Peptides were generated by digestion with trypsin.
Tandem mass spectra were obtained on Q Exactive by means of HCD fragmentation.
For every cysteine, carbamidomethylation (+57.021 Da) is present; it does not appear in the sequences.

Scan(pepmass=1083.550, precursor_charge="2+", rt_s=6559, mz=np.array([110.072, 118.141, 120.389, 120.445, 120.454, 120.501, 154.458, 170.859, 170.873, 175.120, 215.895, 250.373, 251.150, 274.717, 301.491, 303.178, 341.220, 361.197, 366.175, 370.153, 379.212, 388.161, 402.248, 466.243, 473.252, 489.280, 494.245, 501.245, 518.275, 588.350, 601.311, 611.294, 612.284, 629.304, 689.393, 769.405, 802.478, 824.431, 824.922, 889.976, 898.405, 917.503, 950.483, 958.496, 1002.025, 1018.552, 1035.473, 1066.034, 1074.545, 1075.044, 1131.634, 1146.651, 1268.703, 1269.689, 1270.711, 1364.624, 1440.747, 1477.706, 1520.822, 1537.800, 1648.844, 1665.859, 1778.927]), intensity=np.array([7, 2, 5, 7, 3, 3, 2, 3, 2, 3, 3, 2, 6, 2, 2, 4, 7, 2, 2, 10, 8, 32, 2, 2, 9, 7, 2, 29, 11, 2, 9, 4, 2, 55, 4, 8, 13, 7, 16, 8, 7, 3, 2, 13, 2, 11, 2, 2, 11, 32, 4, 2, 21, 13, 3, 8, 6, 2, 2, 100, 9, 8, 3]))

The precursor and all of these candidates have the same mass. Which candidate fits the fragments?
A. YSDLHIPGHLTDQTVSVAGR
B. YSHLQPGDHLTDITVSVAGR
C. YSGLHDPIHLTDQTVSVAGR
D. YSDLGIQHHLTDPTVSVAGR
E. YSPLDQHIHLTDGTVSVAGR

Answer: B
Matched ions (b and y): 9 for A, 26 for B, 9 for C, 9 for D and 9 for E.

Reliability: confident, 99%
Peak annotations:
1537.800  y15
629.304  b5
1075.044  precursor-NH3^2
388.161  b3
501.245  b4
1268.703  y12
824.922  y16-NH3^2
802.478  y8
958.496  y18^2
1074.545  precursor-H2O^2
1018.552  y10
370.153  b3-H2O
473.252  a4
601.311  a5
1648.844  y16-NH3
1665.859  y16
379.212  int HLQ
889.976  y17^2
1364.624  b12
769.405  y15^2
898.405  b8
489.280  y5
110.072  H immonium
824.431  y16-H2O^2
251.150  int HL
1440.747  y14
689.393  y7
303.178  y3
1131.634  y11
611.294  b5-H2O
917.503  y9
175.120  y1
1778.927  y17
588.350  y6
612.284  b5-NH3
1002.025  y19^2
1035.473  b9
1477.706  b13
466.243  int SHLQ
402.248  y4
366.175  int DHL